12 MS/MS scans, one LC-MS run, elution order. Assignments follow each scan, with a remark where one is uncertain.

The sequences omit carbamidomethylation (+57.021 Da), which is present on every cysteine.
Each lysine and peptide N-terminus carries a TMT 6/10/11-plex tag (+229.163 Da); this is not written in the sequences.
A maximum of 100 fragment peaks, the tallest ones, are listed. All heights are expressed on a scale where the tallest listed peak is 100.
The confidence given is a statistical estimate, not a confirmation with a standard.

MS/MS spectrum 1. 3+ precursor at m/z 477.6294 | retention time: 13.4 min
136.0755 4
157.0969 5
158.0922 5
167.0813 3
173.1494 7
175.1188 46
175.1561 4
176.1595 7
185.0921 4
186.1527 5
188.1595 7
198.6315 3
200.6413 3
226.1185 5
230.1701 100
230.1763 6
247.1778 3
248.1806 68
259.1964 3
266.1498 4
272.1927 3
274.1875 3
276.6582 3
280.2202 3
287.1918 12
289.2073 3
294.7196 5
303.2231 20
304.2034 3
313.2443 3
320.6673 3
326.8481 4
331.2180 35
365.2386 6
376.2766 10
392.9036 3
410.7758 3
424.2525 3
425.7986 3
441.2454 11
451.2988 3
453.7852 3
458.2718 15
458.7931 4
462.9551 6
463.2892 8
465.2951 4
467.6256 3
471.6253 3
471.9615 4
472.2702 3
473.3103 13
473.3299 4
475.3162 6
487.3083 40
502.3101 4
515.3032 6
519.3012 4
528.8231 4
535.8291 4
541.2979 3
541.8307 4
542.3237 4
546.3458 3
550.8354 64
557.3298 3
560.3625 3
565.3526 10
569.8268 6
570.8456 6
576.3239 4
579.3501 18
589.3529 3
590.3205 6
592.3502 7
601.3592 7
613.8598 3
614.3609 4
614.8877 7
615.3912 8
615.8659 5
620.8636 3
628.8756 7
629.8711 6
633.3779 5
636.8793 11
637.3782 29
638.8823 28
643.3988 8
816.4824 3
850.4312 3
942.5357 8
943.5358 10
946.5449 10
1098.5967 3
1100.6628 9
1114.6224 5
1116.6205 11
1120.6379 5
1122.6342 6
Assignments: 175.1188 y1, 274.1875 y2, 458.2718 y4, 458.7931 y6²⁺, 502.3101 y7²⁺, 1100.6628 y8, 550.8354 y8²⁺, 331.2180 b1, 515.3032 b3, 487.3083 b5²⁺, 535.8291 b6²⁺, 579.3501 b7²⁺, 158.0922 y1-NH3, 441.2454 y4-NH3, 541.8307 y8-H2O²⁺, 542.3237 y8-NH3²⁺, 303.2231 a1, 471.6253 precursor-H2O³⁺, 546.3458 int STK, 643.3988 int PSTK, 230.1701 cleaved tag, 471.9615 precursor-H2O³⁺ 13C
Interpretation: TPSTKPSVR - confident, 99%
Intensity explained: 45% | Observed mass: 1429.866 Da

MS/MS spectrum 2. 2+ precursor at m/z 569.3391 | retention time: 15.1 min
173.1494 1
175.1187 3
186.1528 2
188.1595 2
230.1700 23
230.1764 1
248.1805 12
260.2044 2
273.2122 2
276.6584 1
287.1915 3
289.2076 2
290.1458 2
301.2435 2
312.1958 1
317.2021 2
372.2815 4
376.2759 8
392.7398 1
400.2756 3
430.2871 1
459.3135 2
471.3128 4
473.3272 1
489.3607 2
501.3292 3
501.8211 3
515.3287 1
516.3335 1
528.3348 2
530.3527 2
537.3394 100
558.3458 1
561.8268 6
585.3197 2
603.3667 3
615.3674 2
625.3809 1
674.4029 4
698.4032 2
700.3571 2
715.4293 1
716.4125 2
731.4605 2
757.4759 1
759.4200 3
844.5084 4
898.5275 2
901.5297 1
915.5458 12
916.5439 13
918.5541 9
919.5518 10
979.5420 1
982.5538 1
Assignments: 376.2759 y1, 287.1915 b1, 400.2756 b2, 471.3128 b3, 558.3458 b4, 615.3674 b5, 459.3135 y2-CH4SO, 516.3335 y3-CH4SO, 603.3667 y4-CH4SO, 674.4029 y5-CH4SO, 698.4032 b6-CH4SO, 372.2815 a2, 530.3527 a4, 537.3394 precursor-CH4SO²⁺, 230.1700 cleaved tag
Interpretation: GIASGM[Oxidation]K - probable, 90%
Intensity explained: 57% | Observed mass: 1136.664 Da

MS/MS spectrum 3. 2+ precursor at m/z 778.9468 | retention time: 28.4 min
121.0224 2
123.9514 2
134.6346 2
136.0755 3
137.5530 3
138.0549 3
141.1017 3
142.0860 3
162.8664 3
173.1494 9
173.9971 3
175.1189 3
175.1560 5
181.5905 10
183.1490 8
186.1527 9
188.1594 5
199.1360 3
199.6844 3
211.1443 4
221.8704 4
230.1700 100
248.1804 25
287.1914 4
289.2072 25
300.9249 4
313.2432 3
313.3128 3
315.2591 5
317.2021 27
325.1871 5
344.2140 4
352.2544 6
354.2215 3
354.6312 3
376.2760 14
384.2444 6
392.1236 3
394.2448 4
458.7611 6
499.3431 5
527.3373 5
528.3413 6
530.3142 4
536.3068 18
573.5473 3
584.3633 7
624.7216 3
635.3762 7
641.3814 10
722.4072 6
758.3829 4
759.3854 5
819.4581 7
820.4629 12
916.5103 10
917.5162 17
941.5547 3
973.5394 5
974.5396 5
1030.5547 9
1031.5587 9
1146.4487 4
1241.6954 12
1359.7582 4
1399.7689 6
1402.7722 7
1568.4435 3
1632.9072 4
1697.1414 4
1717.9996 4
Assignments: 376.2760 y1, 536.3068 y2, 635.3762 y3, 722.4072 y4, 819.4581 y5, 916.5103 y6, 458.7611 y6²⁺, 973.5394 y7, 1030.5547 y8, 317.2021 b1, 527.3373 b3, 584.3633 b4, 641.3814 b5, 289.2072 a1, 499.3431 a3, 325.1871 int PLGG, 230.1700 cleaved tag, 974.5396 y7 13C, 1031.5587 y8 13C
Interpretation: SPLGGPPSVCK - confident, 99%
Intensity explained: 51% | Observed mass: 1555.879 Da

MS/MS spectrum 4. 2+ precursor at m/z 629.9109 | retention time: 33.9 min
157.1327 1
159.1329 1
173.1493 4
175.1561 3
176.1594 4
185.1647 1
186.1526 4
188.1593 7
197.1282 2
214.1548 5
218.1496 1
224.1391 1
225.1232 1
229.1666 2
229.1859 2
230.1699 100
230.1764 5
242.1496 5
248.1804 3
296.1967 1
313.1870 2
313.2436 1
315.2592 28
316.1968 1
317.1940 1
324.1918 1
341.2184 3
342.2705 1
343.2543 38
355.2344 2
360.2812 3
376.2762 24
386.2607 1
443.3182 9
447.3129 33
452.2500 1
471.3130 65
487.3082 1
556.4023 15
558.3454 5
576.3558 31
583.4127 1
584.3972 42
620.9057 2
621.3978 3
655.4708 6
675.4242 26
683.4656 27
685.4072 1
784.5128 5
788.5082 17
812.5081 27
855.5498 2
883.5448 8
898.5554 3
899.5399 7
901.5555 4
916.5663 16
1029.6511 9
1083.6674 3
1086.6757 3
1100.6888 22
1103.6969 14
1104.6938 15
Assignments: 376.2762 y1, 447.3129 y2, 576.3558 y3, 675.4242 y4, 788.5082 y5, 916.5663 y6, 343.2543 b1, 471.3130 b2, 584.3972 b3, 683.4656 b4, 812.5081 b5, 883.5448 b6, 558.3454 y3-H2O, 898.5554 y6-H2O, 899.5399 y6-NH3, 315.2592 a1, 443.3182 a2, 556.4023 a3, 655.4708 a4, 784.5128 a5, 855.5498 a6, 620.9057 precursor-H2O²⁺, 621.3978 precursor-NH3²⁺, 214.1548 int QL-CO, 242.1496 int QL, 341.2184 int QLV, 230.1699 cleaved tag
Interpretation: LQLVEAK - confident, 99%
Intensity explained: 81% | Observed mass: 1257.807 Da

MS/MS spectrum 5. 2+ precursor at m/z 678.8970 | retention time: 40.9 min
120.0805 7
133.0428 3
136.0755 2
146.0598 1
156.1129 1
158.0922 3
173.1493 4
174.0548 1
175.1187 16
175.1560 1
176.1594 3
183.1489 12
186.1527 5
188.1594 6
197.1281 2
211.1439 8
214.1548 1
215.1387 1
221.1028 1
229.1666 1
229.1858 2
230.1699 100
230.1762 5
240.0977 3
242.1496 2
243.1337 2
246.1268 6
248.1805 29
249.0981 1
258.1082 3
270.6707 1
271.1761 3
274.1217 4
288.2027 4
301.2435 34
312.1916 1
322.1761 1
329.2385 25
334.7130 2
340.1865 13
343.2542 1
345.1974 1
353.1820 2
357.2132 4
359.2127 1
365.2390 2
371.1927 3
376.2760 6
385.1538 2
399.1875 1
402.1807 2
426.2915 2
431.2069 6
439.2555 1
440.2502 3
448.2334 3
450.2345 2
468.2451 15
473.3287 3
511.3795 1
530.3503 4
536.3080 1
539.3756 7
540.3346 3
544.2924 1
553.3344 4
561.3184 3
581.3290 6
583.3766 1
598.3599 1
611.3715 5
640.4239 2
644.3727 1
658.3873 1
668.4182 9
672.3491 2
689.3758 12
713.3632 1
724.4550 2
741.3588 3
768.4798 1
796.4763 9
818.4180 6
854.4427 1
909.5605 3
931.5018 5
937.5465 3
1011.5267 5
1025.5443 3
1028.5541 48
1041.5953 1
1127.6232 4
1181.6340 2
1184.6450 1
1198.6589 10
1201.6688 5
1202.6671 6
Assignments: 175.1187 y1, 288.2027 y2, 448.2334 y3, 561.3184 y4, 689.3758 y5, 818.4180 y6, 931.5018 y7, 1028.5541 y8, 329.2385 b1, 426.2915 b2, 539.3756 b3, 668.4182 b4, 796.4763 b5, 909.5605 b6, 158.0922 y1-NH3, 271.1761 y2-NH3, 431.2069 y3-NH3, 544.2924 y4-NH3, 672.3491 y5-NH3, 1011.5267 y8-NH3, 301.2435 a1, 511.3795 a3, 640.4239 a4, 768.4798 a5, 322.1761 int PLE-H2O, 340.1865 int PLE, 353.1820 int LEQ-H2O, 371.1927 int LEQ, 402.1807 int QLC, 468.2451 int PLEQ, 581.3290 int PLEQL, 741.3588 int PLEQLC, 133.0428 Imm-C(cam), 230.1699 cleaved tag
Interpretation: VPLEQLCLR - confident, 99%
Intensity explained: 63% | Observed mass: 1355.779 Da

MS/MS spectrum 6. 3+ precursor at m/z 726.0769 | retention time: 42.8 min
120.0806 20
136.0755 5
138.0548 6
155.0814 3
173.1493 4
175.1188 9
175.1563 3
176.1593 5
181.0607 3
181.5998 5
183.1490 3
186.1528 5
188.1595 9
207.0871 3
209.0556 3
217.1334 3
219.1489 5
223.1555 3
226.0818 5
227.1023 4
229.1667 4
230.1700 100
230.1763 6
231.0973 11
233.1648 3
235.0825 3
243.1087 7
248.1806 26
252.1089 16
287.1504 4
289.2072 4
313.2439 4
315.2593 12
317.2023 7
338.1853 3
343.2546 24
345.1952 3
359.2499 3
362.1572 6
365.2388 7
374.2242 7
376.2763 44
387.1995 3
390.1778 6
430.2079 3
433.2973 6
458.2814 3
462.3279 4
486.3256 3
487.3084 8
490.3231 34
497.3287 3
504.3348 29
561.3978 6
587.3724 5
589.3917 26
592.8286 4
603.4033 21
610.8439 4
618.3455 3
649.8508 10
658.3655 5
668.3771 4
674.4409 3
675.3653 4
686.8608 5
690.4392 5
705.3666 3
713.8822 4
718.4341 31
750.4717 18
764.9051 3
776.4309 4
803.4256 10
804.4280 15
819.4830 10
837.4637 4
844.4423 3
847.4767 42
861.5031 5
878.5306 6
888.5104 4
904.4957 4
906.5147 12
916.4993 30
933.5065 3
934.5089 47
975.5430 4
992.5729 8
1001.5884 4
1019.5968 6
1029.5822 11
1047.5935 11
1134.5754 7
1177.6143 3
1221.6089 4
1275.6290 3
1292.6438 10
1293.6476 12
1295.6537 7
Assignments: 376.2763 y1, 504.3348 y2, 603.4033 y3, 750.4717 y4, 878.5306 y5, 992.5729 y6, 343.2546 b1, 490.3231 b2, 589.3917 b3, 718.4341 b4, 847.4767 b5, 934.5089 b6, 1047.5935 b7, 592.8286 b8²⁺, 649.8508 b9²⁺, 713.8822 b10²⁺, 359.2499 y1-NH3, 486.3256 y2-H2O, 487.3084 y2-NH3, 861.5031 y5-NH3, 975.5430 y6-NH3, 916.4993 b6-H2O, 1029.5822 b7-H2O, 705.3666 b10-NH3²⁺, 315.2593 a1, 462.3279 a2, 561.3978 a3, 690.4392 a4, 819.4830 a5, 906.5147 a6, 1019.5968 a7, 243.1087 int NQ, 252.1089 int HN, 338.1853 int SIH, 390.1778 int NQF, 120.0806 Imm-F, 230.1700 cleaved tag
Interpretation: LFVEESIHNQFVQK - confident, 99%
Intensity explained: 66% | Observed mass: 2175.209 Da

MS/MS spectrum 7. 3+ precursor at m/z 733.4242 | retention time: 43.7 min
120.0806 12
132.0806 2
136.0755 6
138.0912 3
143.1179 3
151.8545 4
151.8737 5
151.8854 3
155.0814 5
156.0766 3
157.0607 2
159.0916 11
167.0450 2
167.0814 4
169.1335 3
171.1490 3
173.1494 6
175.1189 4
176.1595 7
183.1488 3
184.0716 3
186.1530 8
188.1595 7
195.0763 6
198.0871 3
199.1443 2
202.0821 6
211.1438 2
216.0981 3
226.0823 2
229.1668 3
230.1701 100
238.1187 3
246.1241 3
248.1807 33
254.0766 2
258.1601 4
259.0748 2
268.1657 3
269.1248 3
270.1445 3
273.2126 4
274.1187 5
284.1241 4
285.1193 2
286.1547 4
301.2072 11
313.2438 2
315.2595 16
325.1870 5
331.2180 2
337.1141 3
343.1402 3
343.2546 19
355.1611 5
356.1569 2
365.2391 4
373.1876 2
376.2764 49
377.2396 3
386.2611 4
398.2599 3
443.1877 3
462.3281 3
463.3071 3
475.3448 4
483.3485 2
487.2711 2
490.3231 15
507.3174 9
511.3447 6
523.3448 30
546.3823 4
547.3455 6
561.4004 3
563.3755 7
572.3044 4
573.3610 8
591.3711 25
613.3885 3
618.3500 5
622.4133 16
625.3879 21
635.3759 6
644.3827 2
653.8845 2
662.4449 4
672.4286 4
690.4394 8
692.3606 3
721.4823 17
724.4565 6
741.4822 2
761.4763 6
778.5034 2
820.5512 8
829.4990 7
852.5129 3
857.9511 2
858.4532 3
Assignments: 376.2764 y1, 475.3448 y2, 546.3823 y3, 829.4990 y6, 301.2072 b1, 398.2599 b2, 511.3447 b3, 625.3879 b4, 724.4565 b5, 852.5129 b6, 273.2126 a1, 483.3485 a3, 120.0806 Imm-F, 230.1701 cleaved tag
Interpretation: APLNVQFSSPVPGEAVK - confident, 99%
Intensity explained: 33% | Observed mass: 2197.251 Da

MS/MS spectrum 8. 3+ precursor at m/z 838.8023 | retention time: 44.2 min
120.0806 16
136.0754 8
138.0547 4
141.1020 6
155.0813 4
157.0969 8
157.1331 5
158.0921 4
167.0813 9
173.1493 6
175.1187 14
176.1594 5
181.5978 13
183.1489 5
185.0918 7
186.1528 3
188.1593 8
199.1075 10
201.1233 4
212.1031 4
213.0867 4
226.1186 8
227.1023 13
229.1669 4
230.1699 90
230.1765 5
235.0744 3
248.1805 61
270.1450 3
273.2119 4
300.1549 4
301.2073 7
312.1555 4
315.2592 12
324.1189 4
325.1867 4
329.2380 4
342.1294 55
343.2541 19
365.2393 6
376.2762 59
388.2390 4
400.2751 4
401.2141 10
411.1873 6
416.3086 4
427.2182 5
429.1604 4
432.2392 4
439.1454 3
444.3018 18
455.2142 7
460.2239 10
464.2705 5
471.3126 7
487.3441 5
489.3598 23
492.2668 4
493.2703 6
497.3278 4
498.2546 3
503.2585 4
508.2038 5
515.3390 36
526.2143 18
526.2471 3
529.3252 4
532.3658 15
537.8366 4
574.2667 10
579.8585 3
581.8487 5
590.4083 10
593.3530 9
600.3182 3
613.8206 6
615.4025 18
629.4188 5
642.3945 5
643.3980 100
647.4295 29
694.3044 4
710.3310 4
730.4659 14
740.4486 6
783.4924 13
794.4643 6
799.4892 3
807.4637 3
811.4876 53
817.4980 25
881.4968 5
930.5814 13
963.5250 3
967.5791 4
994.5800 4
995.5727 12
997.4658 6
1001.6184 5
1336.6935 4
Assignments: 376.2762 y1, 489.3598 y2, 590.4083 y3, 647.4295 y4, 794.4643 y5, 881.4968 y6, 994.5800 y7, 343.2541 b1, 444.3018 b2, 515.3390 b3, 643.3980 b4, 740.4486 b5, 811.4876 b6, 995.5727 b8, 1336.6935 b11, 629.4188 y4-H2O, 730.4659 y5-CH4SO, 817.4980 y6-CH4SO, 930.5814 y7-CH4SO, 1001.6184 y8-CH4SO, 497.3278 b3-H2O, 315.2592 a1, 416.3086 a2, 487.3441 a3, 615.4025 a4, 783.4924 a6, 967.5791 a8, 300.1549 int DLA, 324.1189 int PED-H2O, 342.1294 int PED, 411.1873 int PSPE, 429.1604 int SPED, 455.2142 int PEDL, 526.2143 int PSPED, 526.2471 int PEDLA, 230.1699 cleaved tag
Interpretation: LTAQPAPSPEDLALSM[Oxidation]GTIK - confident, 99%
Intensity explained: 61% | Observed mass: 2513.385 Da

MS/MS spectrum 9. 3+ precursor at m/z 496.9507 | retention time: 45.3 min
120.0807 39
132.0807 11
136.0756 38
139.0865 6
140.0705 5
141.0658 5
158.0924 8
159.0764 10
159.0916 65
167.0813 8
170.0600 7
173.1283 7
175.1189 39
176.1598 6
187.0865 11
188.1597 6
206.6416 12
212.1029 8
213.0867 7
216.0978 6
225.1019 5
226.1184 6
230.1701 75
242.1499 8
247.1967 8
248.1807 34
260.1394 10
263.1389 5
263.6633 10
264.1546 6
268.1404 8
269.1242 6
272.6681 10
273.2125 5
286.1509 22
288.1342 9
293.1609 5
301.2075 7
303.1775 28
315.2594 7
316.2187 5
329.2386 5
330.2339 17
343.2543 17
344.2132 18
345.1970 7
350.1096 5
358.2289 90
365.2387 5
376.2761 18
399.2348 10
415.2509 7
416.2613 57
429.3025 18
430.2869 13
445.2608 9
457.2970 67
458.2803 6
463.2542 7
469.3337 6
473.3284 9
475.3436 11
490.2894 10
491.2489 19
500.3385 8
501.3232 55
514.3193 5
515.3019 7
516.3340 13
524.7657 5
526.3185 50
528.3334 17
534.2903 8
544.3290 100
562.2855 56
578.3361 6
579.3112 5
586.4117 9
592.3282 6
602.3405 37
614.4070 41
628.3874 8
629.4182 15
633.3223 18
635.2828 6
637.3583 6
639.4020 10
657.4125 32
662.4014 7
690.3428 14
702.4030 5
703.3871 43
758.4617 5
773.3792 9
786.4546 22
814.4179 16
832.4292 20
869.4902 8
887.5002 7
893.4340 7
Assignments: 175.1189 y1, 303.1775 y2, 416.2613 y3, 602.3405 y4, 703.3871 y5, 832.4292 y6, 358.2289 b1, 457.2970 b2, 544.3290 b3, 657.4125 b4, 786.4546 b5, 887.5002 b6, 158.0924 y1-NH3, 286.1509 y2-NH3, 399.2348 y3-NH3, 293.1609 y4-NH3²⁺, 814.4179 y6-H2O, 526.3185 b3-H2O, 639.4020 b4-H2O, 869.4902 b6-H2O, 330.2339 a1, 429.3025 a2, 516.3340 a3, 629.4182 a4, 758.4617 a5, 242.1499 int LQ, 260.1394 int TW-CO, 288.1342 int TW, 159.0916 Imm-W, 230.1701 cleaved tag
Interpretation: QVSLETWLQR - confident, 99%
Intensity explained: 53% | Observed mass: 1487.830 Da

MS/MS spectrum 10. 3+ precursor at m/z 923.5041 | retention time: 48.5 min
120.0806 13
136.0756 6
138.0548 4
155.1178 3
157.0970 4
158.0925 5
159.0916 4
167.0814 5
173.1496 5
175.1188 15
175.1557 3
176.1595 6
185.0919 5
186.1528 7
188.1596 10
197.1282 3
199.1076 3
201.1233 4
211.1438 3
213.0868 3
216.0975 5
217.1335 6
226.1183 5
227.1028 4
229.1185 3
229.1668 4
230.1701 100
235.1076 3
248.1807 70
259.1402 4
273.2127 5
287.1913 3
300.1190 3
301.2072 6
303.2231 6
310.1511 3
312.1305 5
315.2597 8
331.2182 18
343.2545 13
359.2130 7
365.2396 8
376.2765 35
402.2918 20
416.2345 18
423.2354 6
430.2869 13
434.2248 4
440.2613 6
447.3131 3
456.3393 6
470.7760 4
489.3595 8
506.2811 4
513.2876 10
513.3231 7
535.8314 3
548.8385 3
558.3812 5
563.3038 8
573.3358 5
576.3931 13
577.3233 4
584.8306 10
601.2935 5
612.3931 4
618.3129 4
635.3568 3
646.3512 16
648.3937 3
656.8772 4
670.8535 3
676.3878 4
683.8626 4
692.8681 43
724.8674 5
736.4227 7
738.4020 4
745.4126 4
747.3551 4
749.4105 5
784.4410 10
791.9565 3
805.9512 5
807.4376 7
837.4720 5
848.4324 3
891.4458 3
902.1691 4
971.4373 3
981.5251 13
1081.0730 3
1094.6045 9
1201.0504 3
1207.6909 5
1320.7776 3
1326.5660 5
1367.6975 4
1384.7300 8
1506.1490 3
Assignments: 376.2765 y1, 489.3595 y2, 576.3931 y3, 736.4227 y4, 837.4720 y5, 981.5251 y7, 1094.6045 y8, 1207.6909 y9, 1320.7776 y10, 331.2182 b1, 430.2869 b2, 577.3233 b3, 676.3878 b4, 848.4324 b6, 724.8674 b11²⁺, 558.3812 y3-H2O, 513.3231 b3-CH4SO, 612.3931 b4-CH4SO, 784.4410 b6-CH4SO, 1384.7300 b11-CH4SO, 303.2231 a1, 402.2918 a2, 648.3937 a4, 902.1691 precursor-CH4SO³⁺, 230.1701 cleaved tag
Interpretation: TVM[Oxidation]VGDRLDTDILLGSTCSLK - confident, 99%
Intensity explained: 38% | Observed mass: 2767.490 Da

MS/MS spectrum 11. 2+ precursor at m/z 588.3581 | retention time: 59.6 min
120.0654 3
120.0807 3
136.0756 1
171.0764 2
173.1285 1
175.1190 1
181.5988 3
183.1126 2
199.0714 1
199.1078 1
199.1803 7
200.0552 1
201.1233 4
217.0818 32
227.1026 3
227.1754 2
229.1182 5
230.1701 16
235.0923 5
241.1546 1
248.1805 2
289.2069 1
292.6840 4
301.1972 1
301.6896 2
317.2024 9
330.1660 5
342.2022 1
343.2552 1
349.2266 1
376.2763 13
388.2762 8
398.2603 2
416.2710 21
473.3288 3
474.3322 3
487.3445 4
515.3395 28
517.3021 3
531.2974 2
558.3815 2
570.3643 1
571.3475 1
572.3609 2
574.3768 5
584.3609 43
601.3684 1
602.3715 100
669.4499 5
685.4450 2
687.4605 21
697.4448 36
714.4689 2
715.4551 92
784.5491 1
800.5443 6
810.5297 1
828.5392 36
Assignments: 120.0654 y1, 235.0923 y2, 317.2024 b1, 416.2710 b2, 515.3395 b3, 602.3715 b4, 715.4551 b5, 828.5392 b6, 217.0818 y2-H2O, 330.1660 y3-H2O, 398.2603 b2-H2O, 584.3609 b4-H2O, 697.4448 b5-H2O, 810.5297 b6-H2O, 289.2069 a1, 388.2762 a2, 487.3445 a3, 574.3768 a4, 687.4605 a5, 800.5443 a6, 173.1285 int SL-CO, 183.1126 int SL-H2O, 199.1803 int LL-CO, 201.1233 int SL, 227.1754 int LL, 229.1182 int ID, 342.2022 int LID, 230.1701 cleaved tag
Interpretation: SVVSLLIDT - confident, 99%
Intensity explained: 87% | Observed mass: 1174.702 Da

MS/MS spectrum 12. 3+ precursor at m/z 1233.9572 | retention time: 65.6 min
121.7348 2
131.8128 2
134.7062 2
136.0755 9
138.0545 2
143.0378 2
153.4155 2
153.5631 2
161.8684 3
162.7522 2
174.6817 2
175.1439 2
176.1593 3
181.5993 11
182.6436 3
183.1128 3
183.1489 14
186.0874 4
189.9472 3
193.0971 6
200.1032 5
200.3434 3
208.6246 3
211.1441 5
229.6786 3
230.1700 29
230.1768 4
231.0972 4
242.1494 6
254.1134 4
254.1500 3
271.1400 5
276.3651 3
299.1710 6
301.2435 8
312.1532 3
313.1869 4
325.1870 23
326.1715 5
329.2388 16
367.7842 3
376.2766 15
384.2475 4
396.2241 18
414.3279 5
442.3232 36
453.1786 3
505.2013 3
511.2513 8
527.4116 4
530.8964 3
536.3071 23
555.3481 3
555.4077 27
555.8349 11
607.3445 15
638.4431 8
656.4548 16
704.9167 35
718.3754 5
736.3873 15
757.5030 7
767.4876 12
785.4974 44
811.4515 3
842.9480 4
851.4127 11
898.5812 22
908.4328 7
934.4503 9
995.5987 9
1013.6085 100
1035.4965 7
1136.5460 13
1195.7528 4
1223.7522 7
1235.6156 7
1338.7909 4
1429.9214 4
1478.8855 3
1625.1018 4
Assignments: 376.2766 y1, 536.3071 y2, 607.3445 y3, 736.3873 y4, 851.4127 y5, 329.2388 b1, 442.3232 b2, 555.4077 b3, 656.4548 b4, 785.4974 b5, 898.5812 b6, 1013.6085 b7, 1223.7522 b9, 718.3754 y4-H2O, 638.4431 b4-H2O, 767.4876 b5-H2O, 995.5987 b7-H2O, 301.2435 a1, 414.3279 a2, 527.4116 a3, 757.5030 a5, 1195.7528 a9, 183.1489 int PI-CO, 186.0874 int NA, 200.1032 int QA, 211.1441 int PI, 231.0972 int TE, 242.1494 int LQ, 271.1400 int QAA, 299.1710 int INA, 313.1869 int ALQ, 325.1870 int PIN, 326.1715 int IDP, 396.2241 int PINA, 136.0755 Imm-Y, 230.1700 cleaved tag
Interpretation: VIITEIDPINALQAAM[Oxidation]EGYEVTTMDEACK - possible, 50%; VIITEIDPINALQAAMEGYEVTTM[Oxidation]DEACK - possible, 40%
Observed mass: 3698.850 Da

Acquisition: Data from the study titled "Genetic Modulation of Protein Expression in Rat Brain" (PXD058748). This sample is of Rattus norvegicus origin. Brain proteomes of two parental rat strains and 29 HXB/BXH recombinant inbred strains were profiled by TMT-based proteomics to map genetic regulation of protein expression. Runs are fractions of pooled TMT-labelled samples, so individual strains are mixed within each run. Sample details: material: whole brain. The proteins had been digested by trypsin. The peptide ions were fragmented by HCD; the mass spectrometer was Orbitrap Fusion.